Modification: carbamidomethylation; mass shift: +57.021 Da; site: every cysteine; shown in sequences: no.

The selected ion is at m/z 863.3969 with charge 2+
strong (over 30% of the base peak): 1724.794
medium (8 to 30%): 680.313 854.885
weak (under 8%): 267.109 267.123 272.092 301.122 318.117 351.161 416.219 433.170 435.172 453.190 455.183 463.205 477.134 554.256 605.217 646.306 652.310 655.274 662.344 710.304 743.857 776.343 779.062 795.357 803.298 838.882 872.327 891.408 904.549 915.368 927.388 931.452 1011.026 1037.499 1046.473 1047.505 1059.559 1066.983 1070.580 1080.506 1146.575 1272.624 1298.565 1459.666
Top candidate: HEWQVN[Deamidated]GLDDIQDR
Posterior probability: 60%
Close rivals: none found
Neutral mass: 1724.779 Da
Explained peaks: {"y5": 646.306, "y8 +GLD": 931.452, "y9 +N[Deamidated]": 1046.473, "y12 +WQV": 1459.666, "b2 +HE": 267.109, "b3 +W": 453.190, "b5 +QV": 680.313, "b6 +N[Deamidated]": 795.357, "b13++": 776.343, "b3-H2O": 435.172, "b12-NH3++": 710.304, "precursor-NH3++": 854.885}

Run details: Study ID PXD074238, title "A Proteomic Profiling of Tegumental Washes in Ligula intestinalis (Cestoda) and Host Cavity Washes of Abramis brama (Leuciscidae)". Conditions of this sample: extract: PBS wash with protease inhibitors. Digestion of the proteins employed trypsin. Recorded on timsTOF Pro.